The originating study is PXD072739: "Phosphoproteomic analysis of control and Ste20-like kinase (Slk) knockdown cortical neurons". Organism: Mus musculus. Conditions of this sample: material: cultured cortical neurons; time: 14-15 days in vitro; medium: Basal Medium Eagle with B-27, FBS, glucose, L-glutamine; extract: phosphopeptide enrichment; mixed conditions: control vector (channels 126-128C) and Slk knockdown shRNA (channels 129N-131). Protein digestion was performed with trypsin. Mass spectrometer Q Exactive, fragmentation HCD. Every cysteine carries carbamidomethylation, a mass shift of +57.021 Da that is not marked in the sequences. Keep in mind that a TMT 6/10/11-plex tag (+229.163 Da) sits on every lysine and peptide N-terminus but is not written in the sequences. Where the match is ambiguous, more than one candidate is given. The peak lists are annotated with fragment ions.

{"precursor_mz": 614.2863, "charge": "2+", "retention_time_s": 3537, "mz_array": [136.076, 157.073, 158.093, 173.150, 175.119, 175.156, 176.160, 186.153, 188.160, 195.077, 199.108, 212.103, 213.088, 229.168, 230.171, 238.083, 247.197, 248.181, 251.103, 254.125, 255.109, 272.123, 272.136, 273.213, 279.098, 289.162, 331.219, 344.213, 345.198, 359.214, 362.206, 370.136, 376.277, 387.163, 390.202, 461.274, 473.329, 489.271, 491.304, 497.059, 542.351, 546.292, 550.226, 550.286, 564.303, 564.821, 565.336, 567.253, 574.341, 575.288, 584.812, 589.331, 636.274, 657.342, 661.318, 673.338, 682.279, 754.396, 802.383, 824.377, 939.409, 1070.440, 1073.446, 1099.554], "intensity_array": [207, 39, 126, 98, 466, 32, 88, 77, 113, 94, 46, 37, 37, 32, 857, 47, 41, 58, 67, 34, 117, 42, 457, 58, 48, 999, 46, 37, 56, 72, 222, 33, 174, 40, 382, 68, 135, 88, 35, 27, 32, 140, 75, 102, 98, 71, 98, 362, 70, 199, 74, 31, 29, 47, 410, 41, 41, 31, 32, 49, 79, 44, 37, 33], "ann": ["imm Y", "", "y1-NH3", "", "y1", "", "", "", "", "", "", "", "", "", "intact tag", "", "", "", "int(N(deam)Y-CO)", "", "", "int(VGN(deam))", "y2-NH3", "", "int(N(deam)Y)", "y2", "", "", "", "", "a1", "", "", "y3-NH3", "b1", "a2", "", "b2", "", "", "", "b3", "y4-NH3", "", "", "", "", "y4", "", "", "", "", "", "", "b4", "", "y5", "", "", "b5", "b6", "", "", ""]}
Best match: CVGN(deam)YDNR (prob. 99%)
Share of listed intensity explained: 66%; Bond coverage: 7 of 7; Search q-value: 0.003; Neutral mass: 1226.558 Da; Stretches of unproven order: none